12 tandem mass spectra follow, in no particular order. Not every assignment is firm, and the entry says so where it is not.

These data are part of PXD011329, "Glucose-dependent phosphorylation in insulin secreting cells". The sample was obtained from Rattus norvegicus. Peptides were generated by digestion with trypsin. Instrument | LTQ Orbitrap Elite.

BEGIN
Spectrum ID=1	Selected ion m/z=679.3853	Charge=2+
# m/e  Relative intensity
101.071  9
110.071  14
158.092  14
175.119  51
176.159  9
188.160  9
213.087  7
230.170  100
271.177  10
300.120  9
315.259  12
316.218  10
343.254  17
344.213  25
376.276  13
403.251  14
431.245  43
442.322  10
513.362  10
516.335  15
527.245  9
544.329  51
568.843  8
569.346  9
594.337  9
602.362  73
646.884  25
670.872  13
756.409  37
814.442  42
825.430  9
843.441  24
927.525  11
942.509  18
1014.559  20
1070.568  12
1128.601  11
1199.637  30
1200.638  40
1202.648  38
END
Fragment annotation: 175.119: y1 +R | 602.362: y5 | 814.442: y7 +PD | 927.525: y8 +L | 1014.559: y9 +S | 344.213: b1 +(tmt)-N | 431.245: b2 +S | 544.329: b3 +L | 756.409: b5 +PD | 843.441: b6 +S | 942.509: b7 +V | 1070.568: b8 +Q | 158.092: y1-NH3 | 271.177: y2-NH3 | 825.430: b6-H2O | 316.218: a1 | 403.251: a2 | 516.335: a3 | 670.872: precursor-NH3²⁺ | 213.087: PD internal | 300.120: PDS internal | 527.245: PDSVQ internal | 101.071: imm. Q | 230.170: whole tag
Leading candidate: (tmt)-NSLPDSVQIR
P(correct): 99%
Alternatives: n/a
PTMs: a TMT 6/10/11-plex tag on the N-terminus | Formula: C55[13C]4H101N16[15N]O19 | Calculated mass: 1356.7564 Da | Source protein: Eukaryotic translation initiation factor 6 (Eif6, Q3KRD8) | Organism: Rattus norvegicus

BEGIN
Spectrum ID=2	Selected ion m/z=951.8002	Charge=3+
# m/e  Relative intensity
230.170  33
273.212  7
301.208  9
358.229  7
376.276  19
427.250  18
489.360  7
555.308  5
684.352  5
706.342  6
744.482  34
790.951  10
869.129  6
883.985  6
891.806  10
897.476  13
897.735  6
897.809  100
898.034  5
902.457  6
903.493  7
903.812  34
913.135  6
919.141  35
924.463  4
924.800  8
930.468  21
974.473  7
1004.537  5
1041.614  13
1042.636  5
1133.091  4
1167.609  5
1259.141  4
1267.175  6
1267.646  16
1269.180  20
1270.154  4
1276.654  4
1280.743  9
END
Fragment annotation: 376.276: y1 +K(tmt) | 489.360: y2 +L | 744.482: y5 +PGT | 1041.614: y8 +PAE | 1280.743: y11 +PAA | 790.951: y14²⁺ +GSR | 301.208: b1 +(tmt)-A | 358.229: b2 +G | 427.250: b3-H3PO4 | 555.308: b4-H3PO4 | 684.352: b5-H3PO4 | 273.212: a1 | 919.141: precursor-H3PO4³⁺ | 930.468: precursor-CH4SO³⁺ | 230.170: whole tag
Leading candidate: (tmt)-AGS(ph)QEGASM(ox)EGSRPAAPAEPGTLK(tmt)
P(correct): 90%
Alternatives: n/a
PTMs: a TMT 6/10/11-plex tag on the N-terminus, phosphorylation on S3, oxidation on M9 and a TMT 6/10/11-plex tag on K24 | Formula: C110[13C]8H196N31[15N]2O44PS | Calculated mass: 2852.3781 Da | Source protein: HID1 domain containing (Hid1, D4A0C3) | Organism: Rattus norvegicus

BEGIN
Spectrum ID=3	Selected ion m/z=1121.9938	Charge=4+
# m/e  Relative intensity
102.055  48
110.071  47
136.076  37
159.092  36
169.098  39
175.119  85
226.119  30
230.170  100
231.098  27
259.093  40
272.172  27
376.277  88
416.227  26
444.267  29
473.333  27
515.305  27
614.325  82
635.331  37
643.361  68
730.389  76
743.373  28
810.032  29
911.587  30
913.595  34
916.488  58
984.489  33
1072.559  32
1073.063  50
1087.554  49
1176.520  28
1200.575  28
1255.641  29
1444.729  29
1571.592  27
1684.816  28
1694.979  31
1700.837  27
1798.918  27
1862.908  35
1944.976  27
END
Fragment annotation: 175.119: y1 +R | 416.227: y4 +GPS | 614.325: y6 +PT | 743.373: y7 +E | 444.267: b2 +(tmt)-DV | 515.305: b3 +A | 643.361: b5 +GA | 730.389: b6 +S | 916.488: b7 +W | 1087.554: b9 +GN | 1255.641: b11-H2O | 226.119: GPA internal | 102.055: imm. E | 159.092: imm. W | 230.170: whole tag
Leading candidate: (tmt)-DVAGASWGNVSGEEEEEEDGPAVLVEQQTDS(ph)AM(ox)EPTGPSR
P(correct): 45%
Alternatives: (tmt)-DVAGASWGNVS(ph)GEEEEEEDGPAVLVEQQTDSAM(ox)EPTGPSR [30%]; (tmt)-DVAGASWGNVSGEEEEEEDGPAVLVEQQT(ph)DSAM(ox)EPTGPSR [15%]
Source protein: Guanine nucleotide-binding protein-like 1 (Gnl1, Q6MG06) | Organism: Rattus norvegicus

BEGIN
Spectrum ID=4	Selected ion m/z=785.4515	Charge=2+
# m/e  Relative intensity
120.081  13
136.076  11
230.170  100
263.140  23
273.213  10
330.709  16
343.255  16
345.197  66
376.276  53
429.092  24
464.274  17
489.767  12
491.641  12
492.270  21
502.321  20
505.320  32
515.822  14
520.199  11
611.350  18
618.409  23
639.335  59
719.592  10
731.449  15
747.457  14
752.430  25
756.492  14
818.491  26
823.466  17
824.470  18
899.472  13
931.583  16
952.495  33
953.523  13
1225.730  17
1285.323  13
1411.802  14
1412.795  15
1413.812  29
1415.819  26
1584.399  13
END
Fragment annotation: 376.276: y1 +K(tmt) | 505.320: y2 +E | 618.409: y3 +L | 747.457: y4 +E | 818.491: y5 +A | 931.583: y6 +L | 1225.730: y8 +FF | 345.197: b1 +(tmt)-D | 492.270: b2 +F | 639.335: b3 +F | 752.430: b4 +L | 823.466: b5 +A | 952.495: b6 +E | 464.274: a2 | 611.350: a3 | 120.081: imm. F | 230.170: whole tag
Leading candidate: (tmt)-DFFLAELEK(tmt)
P(correct): 99%
Alternatives: n/a
PTMs: a TMT 6/10/11-plex tag on the N-terminus and a TMT 6/10/11-plex tag on K9 | Formula: C69[13C]8H118N12[15N]2O20 | Calculated mass: 1568.8856 Da | Source protein: Kalirin (Kalrn, P97924) | Organism: Rattus norvegicus

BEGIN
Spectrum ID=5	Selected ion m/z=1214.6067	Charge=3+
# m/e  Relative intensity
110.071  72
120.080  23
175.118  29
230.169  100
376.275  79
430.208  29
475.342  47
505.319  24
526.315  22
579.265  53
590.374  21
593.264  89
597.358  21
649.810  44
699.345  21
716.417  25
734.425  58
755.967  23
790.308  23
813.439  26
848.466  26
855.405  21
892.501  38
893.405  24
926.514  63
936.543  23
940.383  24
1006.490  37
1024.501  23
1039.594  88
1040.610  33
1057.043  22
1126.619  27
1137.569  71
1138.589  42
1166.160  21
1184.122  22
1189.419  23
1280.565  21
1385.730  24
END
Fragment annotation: 376.275: y1 +K(tmt) | 505.319: y2 +E | 734.425: y5 +GTA | 892.501: y7 +SA | 1385.730: y12 | 1024.501: b8 | 1137.569: b9 +I | 716.417: y5-H2O | 526.315: b4-H3PO4 | 597.358: b5-H3PO4 | 813.439: b7-H3PO4 | 893.405: b7-H2O | 926.514: b8-H3PO4 | 1006.490: b8-H2O | 1039.594: b9-H3PO4 | 430.208: PGFQ internal | 120.080: imm. F | 230.169: whole tag
Leading candidate: (tmt)-LGGS(ph)AESLIPGFQATQGDAFATSSFSAGTAEK(tmt)
P(correct): 85%
Alternatives: n/a
PTMs: a TMT 6/10/11-plex tag on the N-terminus, phosphorylation on S4 and a TMT 6/10/11-plex tag on K32 | Formula: C151[13C]8H248N37[15N]2O56P | Calculated mass: 3640.7704 Da

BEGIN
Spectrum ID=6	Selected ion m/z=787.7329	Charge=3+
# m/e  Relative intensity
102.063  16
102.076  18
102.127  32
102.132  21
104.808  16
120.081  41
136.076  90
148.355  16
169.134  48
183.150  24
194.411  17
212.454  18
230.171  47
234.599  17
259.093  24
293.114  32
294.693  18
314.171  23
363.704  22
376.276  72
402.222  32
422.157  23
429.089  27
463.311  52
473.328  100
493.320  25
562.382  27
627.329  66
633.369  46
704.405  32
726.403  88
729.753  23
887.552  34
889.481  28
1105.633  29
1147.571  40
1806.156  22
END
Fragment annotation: 376.276: y1 +K(tmt) | 473.328: y2 +P | 633.369: y3 +C(cam) | 704.405: y4 +A | 402.222: b2 +(tmt)-GD | 627.329: b4 +PQ | 726.403: b5 +V | 889.481: b6 +Y | 1147.571: b8 +EE | 259.093: EE internal | 293.114: YE internal | 422.157: YEE internal | 120.081: imm. F | 136.076: imm. Y | 230.171: whole tag
Leading candidate: (tmt)-GDPQVYEELFSYAC(cam)PK(tmt)
P(correct): 90%
Alternatives: n/a
PTMs: a TMT 6/10/11-plex tag on the N-terminus, carbamidomethylation on C14 and a TMT 6/10/11-plex tag on K16 | Formula: C102[13C]8H163N21[15N]2O32S | Calculated mass: 2360.1764 Da | Source protein: Eukaryotic translation initiation factor 3 subunit L (Eif3l, A0A8I5ZLD0) | Organism: Rattus norvegicus

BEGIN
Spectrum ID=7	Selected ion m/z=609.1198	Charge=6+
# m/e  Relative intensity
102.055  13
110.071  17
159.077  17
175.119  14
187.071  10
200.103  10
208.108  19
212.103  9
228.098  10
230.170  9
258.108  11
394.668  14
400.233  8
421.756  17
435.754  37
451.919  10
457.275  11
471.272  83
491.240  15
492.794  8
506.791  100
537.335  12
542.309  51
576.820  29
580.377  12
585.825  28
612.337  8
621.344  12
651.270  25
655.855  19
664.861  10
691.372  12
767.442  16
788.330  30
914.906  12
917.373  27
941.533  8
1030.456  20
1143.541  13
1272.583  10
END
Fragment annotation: 175.119: y1 +R | 491.240: y4 +GVC(cam) | 651.270: y5 +C(cam) | 788.330: y6 +H | 394.668: y6²⁺ | 917.373: y7 +E | 1030.456: y8 +L | 1143.541: y9 +L | 1272.583: y10 +E | 914.906: y17²⁺ | 400.233: b6²⁺ | 435.754: b7²⁺ +A | 941.533: b8 +A | 471.272: b8²⁺ | 506.791: b9²⁺ +A | 542.309: b10²⁺ +A | 585.825: b11²⁺ +S | 621.344: b12²⁺ +A | 664.861: b13²⁺ +S | 537.335: b3-NH3 | 576.820: b11-H2O²⁺ | 612.337: b12-H2O²⁺ | 655.855: b13-H2O²⁺ | 691.372: b14-H2O²⁺ | 159.077: AS internal | 187.071: GE internal | 200.103: AQ internal | 258.108: QE internal | 102.055: imm. E | 110.071: imm. H | 230.170: whole tag
Leading candidate: (tmt)-RPAASSAAAASASASS(ph)PAGGGGEAQELLEHC(cam)GVC(cam)R
P(correct): 40%
Alternatives: (tmt)-RPAASSAAAASAS(ph)ASSPAGGGGEAQELLEHC(cam)GVC(cam)R [35%]; (tmt)-RPAASSAAAAS(ph)ASASSPAGGGGEAQELLEHC(cam)GVC(cam)R [10%]; (tmt)-RPAASSAAAASASAS(ph)SPAGGGGEAQELLEHC(cam)GVC(cam)R [10%]
Source protein: Transcription intermediary factor 1-beta (Trim28, O08629) | Organism: Rattus norvegicus

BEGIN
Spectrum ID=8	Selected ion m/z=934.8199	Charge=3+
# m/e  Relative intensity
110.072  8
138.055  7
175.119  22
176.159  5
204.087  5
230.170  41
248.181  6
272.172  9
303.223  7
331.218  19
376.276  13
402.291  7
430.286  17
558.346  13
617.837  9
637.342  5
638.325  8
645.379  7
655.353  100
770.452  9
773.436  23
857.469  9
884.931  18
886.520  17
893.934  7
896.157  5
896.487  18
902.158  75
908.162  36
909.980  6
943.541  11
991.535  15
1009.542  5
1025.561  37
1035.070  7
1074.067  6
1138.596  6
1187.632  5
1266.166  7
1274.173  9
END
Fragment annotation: 175.119: y1 +R | 655.353: y6 | 331.218: b1 +(tmt)-T | 430.286: b2 +V | 558.346: b3 +Q | 645.379: b4 +S | 773.436: b5 +Q | 886.520: b6 +I | 943.541: b7 +G | 857.469: b14²⁺ | 637.342: y6-H2O | 638.325: y6-NH3 | 991.535: y10-H3PO4 | 617.837: y12-H3PO4²⁺ | 909.980: y18-H3PO4²⁺ | 1187.632: y23-H3PO4²⁺ | 1025.561: b18-H3PO4²⁺ | 303.223: a1 | 402.291: a2 | 902.158: precursor-H3PO4³⁺ | 230.170: whole tag
Leading candidate: (tmt)-TVQSQIGPSLTESRPLGS(ph)PPNATR
P(correct): 98%
Alternatives: n/a
PTMs: a TMT 6/10/11-plex tag on the N-terminus and phosphorylation on S18 | Formula: C113[13C]4H198N34[15N]O42P | Calculated mass: 2801.4276 Da | Source protein: PHD finger protein 12 (Phf12, A6HGZ8) | Organism: Rattus norvegicus

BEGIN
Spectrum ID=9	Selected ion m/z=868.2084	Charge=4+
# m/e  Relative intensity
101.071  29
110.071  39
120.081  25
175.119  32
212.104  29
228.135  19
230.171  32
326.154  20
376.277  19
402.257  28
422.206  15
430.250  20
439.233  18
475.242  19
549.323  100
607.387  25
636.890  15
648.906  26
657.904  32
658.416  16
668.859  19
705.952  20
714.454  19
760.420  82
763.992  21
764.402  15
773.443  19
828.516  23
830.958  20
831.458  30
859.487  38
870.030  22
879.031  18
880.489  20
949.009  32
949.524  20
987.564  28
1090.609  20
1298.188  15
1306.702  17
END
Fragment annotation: 175.119: y1 +R | 475.242: y3 +WN | 636.890: y8²⁺ | 773.443: y11²⁺ +ASD | 830.958: y12²⁺ +D | 880.489: y13²⁺ +V | 949.009: y14²⁺ +H | 402.257: b2 +(tmt)-TA | 549.323: b3 +F | 760.420: b5 +PN | 859.487: b6 +V | 987.564: b7 +Q | 212.104: PN internal | 228.135: VQ internal | 439.233: PNVQ internal | 101.071: imm. Q | 110.071: imm. H | 120.081: imm. F | 230.171: whole tag | 831.458: y12²⁺ isotope
Leading candidate: (tmt)-TAFPNVQINTEEHVDASDK(tmt)EVIVWNR
P(correct): 90%
Alternatives: n/a
PTMs: a TMT 6/10/11-plex tag on the N-terminus and a TMT 6/10/11-plex tag on K19 | Formula: C148[13C]8H243N39[15N]2O48 | Calculated mass: 3468.8043 Da | Source protein: Golgi-resident adenosine 3',5'-bisphosphate 3'-phosphatase (Bpnt2, D4AD37) | Organism: Rattus norvegicus

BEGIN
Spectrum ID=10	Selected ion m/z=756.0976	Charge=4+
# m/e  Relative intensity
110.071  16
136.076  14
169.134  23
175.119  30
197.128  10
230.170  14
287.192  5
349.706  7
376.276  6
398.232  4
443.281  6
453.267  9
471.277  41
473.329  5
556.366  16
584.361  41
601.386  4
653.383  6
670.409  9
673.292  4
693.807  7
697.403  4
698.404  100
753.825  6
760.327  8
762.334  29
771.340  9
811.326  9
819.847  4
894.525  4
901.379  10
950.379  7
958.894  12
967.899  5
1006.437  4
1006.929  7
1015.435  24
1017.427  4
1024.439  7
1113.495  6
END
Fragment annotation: 175.119: y1 +R | 673.292: y5 | 760.327: y6 +S | 1017.427: y8 +QE | 811.326: y13²⁺ | 287.192: b1 +(tmt)-G | 471.277: b3 +PS | 584.361: b4 +L | 698.404: b5 +N | 894.525: b7 +PV | 693.807: y12-H3PO4²⁺ | 762.334: y13-H3PO4²⁺ | 819.847: y14-H3PO4²⁺ | 901.379: y15-H3PO4²⁺ | 958.894: y16-H3PO4²⁺ | 1015.435: y17-H3PO4²⁺ | 1113.495: y19-H3PO4²⁺ | 453.267: b3-H2O | 443.281: a3 | 556.366: a4 | 670.409: a5 | 169.134: PV-CO internal | 197.128: PV internal | 110.071: imm. H | 136.076: imm. Y | 230.170: whole tag
Leading candidate: (tmt)-GPSLNPVLDYDHGS(ph)RSQESGYYDR
P(correct): 50%
Alternatives: (tmt)-GPSLNPVLDYDHGSRS(ph)QESGYYDR [45%]

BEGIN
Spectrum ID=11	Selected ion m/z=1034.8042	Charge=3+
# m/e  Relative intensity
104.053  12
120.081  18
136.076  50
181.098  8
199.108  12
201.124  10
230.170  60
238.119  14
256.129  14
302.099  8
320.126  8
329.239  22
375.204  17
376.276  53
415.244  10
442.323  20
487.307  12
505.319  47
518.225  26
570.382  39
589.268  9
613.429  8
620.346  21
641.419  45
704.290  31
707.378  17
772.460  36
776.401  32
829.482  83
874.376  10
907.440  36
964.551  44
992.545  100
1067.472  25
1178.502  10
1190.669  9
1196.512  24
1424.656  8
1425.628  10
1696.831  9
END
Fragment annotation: 376.276: y1 +K(tmt) | 505.319: y2 +E | 620.346: y3 +D | 707.378: y4 +S | 874.376: y5 +S(ph) | 704.290: y9²⁺ | 329.239: b1 +(tmt)-V | 442.323: b2 +L | 570.382: b3 +Q | 641.419: b4 +A | 772.460: b5 +M | 829.482: b6 +G | 992.545: b7 +Y | 487.307: y2-H2O | 776.401: y5-H3PO4 | 907.440: y6-H3PO4 | 1067.472: y7-H3PO4 | 1196.512: y8-H3PO4 | 613.429: a4 | 964.551: a7 | 181.098: PT-H2O internal | 199.108: PT internal | 238.119: PTG-H2O internal | 256.129: PTG internal | 302.099: DAD internal | 320.126: GFD internal | 518.225: PTGFD internal | 104.053: imm. M | 120.081: imm. F | 136.076: imm. Y | 230.170: whole tag
Leading candidate: (tmt)-VLQAMGYPTGFDADIEC(cam)MS(ph)SDEK(tmt)
P(correct): 98%
Alternatives: n/a
PTMs: a TMT 6/10/11-plex tag on the N-terminus, carbamidomethylation on C17, phosphorylation on S19 and a TMT 6/10/11-plex tag on K23 | Formula: C124[13C]8H207N28[15N]2O47PS3 | Calculated mass: 3101.3839 Da | Source protein: Spermatid perinuclear RNA-binding protein (Strbp, Q9JKU6) | Organism: Rattus norvegicus

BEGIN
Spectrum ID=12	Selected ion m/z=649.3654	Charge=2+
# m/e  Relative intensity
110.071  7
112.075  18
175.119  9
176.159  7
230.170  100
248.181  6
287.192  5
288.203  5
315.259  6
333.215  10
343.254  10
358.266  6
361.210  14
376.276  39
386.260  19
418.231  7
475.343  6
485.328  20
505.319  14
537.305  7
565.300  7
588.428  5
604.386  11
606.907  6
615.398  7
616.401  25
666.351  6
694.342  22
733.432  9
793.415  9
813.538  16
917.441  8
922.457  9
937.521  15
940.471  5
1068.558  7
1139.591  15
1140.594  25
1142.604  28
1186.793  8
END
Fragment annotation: 376.276: y1 +K(tmt) | 505.319: y2 +E | 604.386: y3 +V | 733.432: y4 +E | 937.521: y6 +GF | 361.210: b1 +(tmt)-M | 418.231: b2 +G | 565.300: b3 +F | 694.342: b4 +E | 793.415: b5 +V | 922.457: b6 +E | 358.266: y1-H2O | 333.215: a1 | 537.305: a3 | 666.351: a4 | 230.170: whole tag
Leading candidate: (tmt)-MGFEVEK(tmt)
P(correct): 99%
Alternatives: n/a
PTMs: a TMT 6/10/11-plex tag on the N-terminus and a TMT 6/10/11-plex tag on K7 | Formula: C53[13C]8H98N10[15N]2O16S | Calculated mass: 1296.7154 Da | Source protein: Ataxin-10 (Atxn10, Q9ER24) | Organism: Rattus norvegicus